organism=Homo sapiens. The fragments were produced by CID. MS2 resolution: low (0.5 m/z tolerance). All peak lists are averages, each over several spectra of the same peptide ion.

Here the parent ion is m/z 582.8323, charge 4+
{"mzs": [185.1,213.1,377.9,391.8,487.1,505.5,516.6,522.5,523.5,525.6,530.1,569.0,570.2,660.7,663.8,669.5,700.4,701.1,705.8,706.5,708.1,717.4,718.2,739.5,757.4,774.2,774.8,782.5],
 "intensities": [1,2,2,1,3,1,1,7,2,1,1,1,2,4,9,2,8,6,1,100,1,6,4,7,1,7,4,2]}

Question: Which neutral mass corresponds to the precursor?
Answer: 2327.300 Da = 4 × (m/z − 1.00728).

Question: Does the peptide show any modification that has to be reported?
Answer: Modifications to report: none.

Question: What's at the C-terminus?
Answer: Lysine, written K.

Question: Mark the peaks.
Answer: 487.1 is y_8(2+) | 522.5 is y_9(2+) | 660.7 is y_11(2+) | 663.8 is y_17(3+) | 706.5 is y_18(3+) | 717.4 is y_12(2+) | 774.2 is y_13(2+) | 782.5 is b_7

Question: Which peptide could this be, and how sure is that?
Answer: LVQTRAILNYIASKYNLYGK
Confidence: 99%

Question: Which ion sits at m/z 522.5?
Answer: m/z 522.5, ion y_9(2+), the last 9 residues (ASKYNLYGK), charge 2+.

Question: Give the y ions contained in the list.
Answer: y8, y9, y11, y12, y13, y17 and y18.